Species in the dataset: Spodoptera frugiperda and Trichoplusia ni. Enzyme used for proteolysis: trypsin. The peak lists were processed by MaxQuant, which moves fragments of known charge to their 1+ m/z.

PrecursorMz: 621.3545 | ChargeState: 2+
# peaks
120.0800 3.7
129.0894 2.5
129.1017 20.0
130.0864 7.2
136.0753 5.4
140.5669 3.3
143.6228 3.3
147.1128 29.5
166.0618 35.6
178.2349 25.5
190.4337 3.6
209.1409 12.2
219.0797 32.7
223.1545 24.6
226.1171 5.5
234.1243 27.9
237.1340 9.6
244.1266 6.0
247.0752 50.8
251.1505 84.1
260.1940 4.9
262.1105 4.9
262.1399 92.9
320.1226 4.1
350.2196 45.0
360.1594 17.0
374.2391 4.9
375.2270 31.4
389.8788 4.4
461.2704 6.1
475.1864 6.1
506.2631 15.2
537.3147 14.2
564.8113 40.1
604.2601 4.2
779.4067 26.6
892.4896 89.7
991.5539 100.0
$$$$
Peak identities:
120.08  imm F
129.10  y1-18
130.09  y1-17
147.11  y1
209.14  internal HV-28
223.15  a2
237.13  internal HV
251.15  b2
260.19  y2
350.22  b3
374.24  y3
461.27  y4
564.81  y10(2+)
779.41  y7
892.49  y8
991.55  y9
Matches:
1) IHVLGNFSNLK [0.99]
Molecular formula: C57H92N16O15 | Explained intensity: 56% | Bond coverage: 8 of 10 | Protein's organism: Trichoplusia ni | Measured neutral mass: 1240.694 Da | Termini: one end was not made by the enzyme | Order taken from the database: G5-F7